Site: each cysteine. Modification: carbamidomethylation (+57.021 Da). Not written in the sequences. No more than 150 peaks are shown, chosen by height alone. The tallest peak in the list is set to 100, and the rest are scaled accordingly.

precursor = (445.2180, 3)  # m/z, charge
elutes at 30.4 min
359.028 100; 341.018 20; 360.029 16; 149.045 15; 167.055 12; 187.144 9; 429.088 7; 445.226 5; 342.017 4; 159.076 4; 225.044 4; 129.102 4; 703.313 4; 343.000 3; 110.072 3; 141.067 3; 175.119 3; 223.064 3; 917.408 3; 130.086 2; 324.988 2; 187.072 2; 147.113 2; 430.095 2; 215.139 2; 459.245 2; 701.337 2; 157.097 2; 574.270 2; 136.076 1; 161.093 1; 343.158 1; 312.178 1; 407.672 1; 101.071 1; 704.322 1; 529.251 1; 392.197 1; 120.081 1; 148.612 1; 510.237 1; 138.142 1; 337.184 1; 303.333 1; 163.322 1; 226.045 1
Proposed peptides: {"TLTTSETAHNMK": "90%"}
Modified residues: none | Calculated monoisotopic mass: 1332.6344 Da | Mass error: -1.6 ppm | Share of listed intensity explained: 11% | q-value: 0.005 | Observed mass: 1332.632 Da | Order taken from the database: T1-L2, S5-E6, T7-A8, N10-M11
Peak annotations: 187.144 a2+ | 129.102 y1-H2O+ | 110.072 immonium H | 917.408 y8+ | 130.086 y1-NH3+ | 147.113 y1+ | 215.139 b2+ | 701.337 y6+ | 529.251 y4+ | 392.197 y3+

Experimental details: Proteolysis: trypsin. The peptide ions were fragmented by HCD.